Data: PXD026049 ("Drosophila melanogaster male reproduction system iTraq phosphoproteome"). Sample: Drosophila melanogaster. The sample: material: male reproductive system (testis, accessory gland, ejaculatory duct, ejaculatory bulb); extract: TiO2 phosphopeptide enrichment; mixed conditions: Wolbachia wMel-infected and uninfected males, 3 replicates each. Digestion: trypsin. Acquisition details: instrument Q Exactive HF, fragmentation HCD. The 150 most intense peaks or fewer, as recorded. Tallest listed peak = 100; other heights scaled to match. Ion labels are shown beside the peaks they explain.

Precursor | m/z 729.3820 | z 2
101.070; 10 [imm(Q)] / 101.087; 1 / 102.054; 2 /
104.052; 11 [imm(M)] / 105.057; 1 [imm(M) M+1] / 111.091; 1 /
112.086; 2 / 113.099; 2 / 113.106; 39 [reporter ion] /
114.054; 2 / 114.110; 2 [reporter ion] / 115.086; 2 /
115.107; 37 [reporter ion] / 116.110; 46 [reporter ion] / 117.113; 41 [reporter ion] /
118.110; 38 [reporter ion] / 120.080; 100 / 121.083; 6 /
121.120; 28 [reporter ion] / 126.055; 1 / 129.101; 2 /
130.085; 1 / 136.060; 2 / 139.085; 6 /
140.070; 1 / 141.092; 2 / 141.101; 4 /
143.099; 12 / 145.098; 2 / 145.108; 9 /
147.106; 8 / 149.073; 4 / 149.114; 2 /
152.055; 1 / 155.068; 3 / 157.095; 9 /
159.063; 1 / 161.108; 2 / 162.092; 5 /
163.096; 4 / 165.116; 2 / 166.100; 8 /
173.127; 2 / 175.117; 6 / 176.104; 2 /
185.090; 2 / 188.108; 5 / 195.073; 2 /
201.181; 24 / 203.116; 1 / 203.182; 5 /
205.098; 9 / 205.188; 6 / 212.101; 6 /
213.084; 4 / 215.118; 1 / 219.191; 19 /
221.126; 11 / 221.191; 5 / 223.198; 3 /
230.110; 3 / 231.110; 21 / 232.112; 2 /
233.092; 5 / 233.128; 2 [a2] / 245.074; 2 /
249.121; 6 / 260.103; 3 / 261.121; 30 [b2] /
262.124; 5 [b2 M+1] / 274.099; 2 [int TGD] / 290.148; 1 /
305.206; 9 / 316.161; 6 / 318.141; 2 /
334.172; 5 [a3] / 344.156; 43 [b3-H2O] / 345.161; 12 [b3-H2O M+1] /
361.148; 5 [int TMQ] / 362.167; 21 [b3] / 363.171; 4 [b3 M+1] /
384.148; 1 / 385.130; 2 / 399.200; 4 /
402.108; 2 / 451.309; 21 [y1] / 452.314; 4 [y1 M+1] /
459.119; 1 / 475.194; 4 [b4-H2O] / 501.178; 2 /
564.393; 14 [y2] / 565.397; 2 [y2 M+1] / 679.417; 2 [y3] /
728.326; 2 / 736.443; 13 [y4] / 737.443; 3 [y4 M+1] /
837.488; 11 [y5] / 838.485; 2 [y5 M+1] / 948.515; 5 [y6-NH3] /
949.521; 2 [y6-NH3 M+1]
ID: (ac)-AFTMQTGDLK(itraq8), very high, 99%
Modifications: acetylation on the N-terminus and an iTRAQ 8-plex tag on K10 | Molecular formula: C57[13C]7H104N15[15N]O20S | Precursor error: -3.0 ppm | Protein's organism: Drosophila melanogaster